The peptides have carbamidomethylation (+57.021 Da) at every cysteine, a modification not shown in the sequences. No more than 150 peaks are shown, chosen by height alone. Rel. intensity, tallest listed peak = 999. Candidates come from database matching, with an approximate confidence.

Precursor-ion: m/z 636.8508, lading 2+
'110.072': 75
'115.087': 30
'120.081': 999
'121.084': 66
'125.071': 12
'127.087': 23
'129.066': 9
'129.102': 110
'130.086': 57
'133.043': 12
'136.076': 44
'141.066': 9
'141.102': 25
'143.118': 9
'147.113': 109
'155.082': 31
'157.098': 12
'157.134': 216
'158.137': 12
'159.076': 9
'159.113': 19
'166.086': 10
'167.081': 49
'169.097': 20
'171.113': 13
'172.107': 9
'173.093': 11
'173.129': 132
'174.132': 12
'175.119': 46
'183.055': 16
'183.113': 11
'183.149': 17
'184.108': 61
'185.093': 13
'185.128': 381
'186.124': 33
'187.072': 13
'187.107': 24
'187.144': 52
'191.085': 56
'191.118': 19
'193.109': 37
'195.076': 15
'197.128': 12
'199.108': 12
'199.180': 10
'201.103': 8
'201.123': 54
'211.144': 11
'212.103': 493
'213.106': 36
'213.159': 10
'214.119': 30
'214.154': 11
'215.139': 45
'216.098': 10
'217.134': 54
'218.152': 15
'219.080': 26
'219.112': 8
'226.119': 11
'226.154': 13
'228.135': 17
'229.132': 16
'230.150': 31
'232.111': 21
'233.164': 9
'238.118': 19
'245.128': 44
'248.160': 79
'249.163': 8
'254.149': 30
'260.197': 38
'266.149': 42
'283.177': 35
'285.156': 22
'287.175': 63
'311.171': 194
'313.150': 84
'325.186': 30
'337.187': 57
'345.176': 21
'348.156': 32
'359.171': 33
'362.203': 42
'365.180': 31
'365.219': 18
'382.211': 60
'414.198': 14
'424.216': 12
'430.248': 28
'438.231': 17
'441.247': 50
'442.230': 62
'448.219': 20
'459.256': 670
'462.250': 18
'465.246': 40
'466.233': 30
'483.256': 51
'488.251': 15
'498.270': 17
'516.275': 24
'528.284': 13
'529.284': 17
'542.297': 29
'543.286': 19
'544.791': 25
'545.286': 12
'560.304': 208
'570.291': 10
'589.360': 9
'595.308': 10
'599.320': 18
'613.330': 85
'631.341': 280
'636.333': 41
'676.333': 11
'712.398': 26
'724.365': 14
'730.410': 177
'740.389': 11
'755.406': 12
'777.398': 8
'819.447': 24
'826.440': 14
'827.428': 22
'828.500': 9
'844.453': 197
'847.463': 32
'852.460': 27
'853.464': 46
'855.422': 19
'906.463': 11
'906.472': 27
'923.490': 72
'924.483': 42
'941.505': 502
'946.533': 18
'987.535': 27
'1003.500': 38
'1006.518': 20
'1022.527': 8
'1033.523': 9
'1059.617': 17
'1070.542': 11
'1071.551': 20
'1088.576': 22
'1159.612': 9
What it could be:
1. LAFPNVATPNTK, probability 0.99
Molecular formula: C58H93N15O17 | Monoisotopic mass: 1271.6874 Da | Precursor error: -0.3 ppm | Bond coverage: 11 of 11 | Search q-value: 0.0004 | Observed mass: 1271.687 Da | Order not fixed by the main ion series: none
Identified fragments: 147.11 y1, 248.16 y2, 362.20 y3, 459.26 y4, 560.30 y5, 631.34 y6, 730.41 y7, 844.45 y8, 941.51 y9, 1088.58 y10, 544.79 y10^2, 1159.61 y11, 185.13 b2, 129.10 y1-H2O, 130.09 y1-NH3, 230.15 y2-H2O, 345.18 y3-NH3, 441.25 y4-H2O, 442.23 y4-NH3, 542.30 y5-H2O, 613.33 y6-H2O, 712.40 y7-H2O, 826.44 y8-H2O, 827.43 y8-NH3, 923.49 y9-H2O, 462.25 y9-H2O^2, 1071.55 y10-NH3, 157.13 a2, 143.12 internal-VA-CO, 155.08 internal-AT-H2O, 171.11 internal-VA, 173.09 internal-AT, 184.11 internal-PN-CO, 186.12 internal-NV-CO, 191.12 internal-AF-CO, 199.11 internal-TP, 212.10 internal-PN, 214.12 internal-NV, 216.10 internal-NT, 217.13 internal-FP-CO, 219.11 internal-AF, 245.13 internal-FP, 285.16 internal-NVA, 311.17 internal-PNV, 313.15 internal-TPN, 359.17 internal-FPN, 382.21 internal-PNVA, 414.20 internal-TPNT, 483.26 internal-PNVAT, 120.08 immonium F, 121.08 immonium F 13C, 158.14 a2 13C, 213.11 internal-PN 13C, 249.16 y2 13C

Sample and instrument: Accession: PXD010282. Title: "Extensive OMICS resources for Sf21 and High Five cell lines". Organisms in this study: Spodoptera frugiperda and Trichoplusia ni. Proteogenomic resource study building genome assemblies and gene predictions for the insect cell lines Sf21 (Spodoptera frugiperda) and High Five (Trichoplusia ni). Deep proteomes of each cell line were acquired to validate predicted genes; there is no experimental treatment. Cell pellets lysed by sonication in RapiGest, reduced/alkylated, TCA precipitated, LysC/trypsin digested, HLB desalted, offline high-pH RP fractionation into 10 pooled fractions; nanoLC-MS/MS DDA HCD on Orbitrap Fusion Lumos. Sample conditions: strain: Sf21; material: cells; extract: tryptic peptides, high pH reversed-phase prefractionated; method: MaxQuant Andromeda peak list, HCD FTMS. Enzymatic digestion was performed using trypsin. Fragments with a clear isotope pattern were recalculated as singly charged ions.